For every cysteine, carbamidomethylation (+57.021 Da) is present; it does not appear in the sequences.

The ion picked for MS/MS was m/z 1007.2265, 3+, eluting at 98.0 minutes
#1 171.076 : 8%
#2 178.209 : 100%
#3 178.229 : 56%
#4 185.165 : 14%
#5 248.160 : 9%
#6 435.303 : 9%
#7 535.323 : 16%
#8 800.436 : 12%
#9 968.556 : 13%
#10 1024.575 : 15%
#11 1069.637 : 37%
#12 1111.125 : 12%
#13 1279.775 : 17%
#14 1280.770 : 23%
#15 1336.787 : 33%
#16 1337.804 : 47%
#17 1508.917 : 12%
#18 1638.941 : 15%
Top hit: IVSWSQVGVEPSIMGIGPIPAIK[+114.0429]QAVTK - 55%
Neutral mass: 3018.658 Da
Peak assignments:
#1 171.076 : 8% ?
#2 178.209 : 100% ?
#3 178.229 : 56% ?
#4 185.165 : 14% a2
#5 248.160 : 9% y2
#6 435.303 : 9% ?
#7 535.323 : 16% y9 2+
#8 800.436 : 12% b7
#9 968.556 : 13% ?
#10 1024.575 : 15% ?
#11 1069.637 : 37% y9
#12 1111.125 : 12% ?
#13 1279.775 : 17% y11
#14 1280.770 : 23% y11 isotope
#15 1336.787 : 33% y12
#16 1337.804 : 47% ?
#17 1508.917 : 12% ?
#18 1638.941 : 15% ?

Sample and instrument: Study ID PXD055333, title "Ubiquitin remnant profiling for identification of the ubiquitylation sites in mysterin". The sample was sourced from Homo sapiens. Experimental condition: strain: HEK293T; material: cells; genotype: mysterin RING finger mutant (H4014N) overexpression; extract: K-ε-GG ubiquitin remnant peptide enrichment. The proteins underwent trypsin digestion. The spectra come from Orbitrap Fusion Lumos, and fragmentation was by HCD.